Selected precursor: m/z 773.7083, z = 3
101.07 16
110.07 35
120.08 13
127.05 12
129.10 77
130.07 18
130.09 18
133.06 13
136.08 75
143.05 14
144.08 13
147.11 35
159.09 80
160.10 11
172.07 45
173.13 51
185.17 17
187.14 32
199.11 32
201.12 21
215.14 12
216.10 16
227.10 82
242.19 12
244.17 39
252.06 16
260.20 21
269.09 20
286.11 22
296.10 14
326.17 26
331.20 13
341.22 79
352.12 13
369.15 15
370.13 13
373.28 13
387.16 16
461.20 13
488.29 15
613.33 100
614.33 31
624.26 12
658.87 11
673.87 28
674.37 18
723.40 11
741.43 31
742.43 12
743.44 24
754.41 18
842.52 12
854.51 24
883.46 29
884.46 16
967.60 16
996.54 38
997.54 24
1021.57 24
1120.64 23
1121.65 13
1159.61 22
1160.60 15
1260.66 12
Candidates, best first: unassigned
Neutral mass: 2318.103 Da

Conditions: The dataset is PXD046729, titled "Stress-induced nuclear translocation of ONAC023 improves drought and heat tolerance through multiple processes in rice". Taxon: Oryza sativa. Conditions of this sample: strain: Zhonghua 11 (japonica); material: seedlings; extract: anti-FLAG immunoprecipitation, in-gel trypsin digest. Data acquired on LTQ Orbitrap Velos. Fragments were measured at unit resolution, so match them within 0.5 m/z.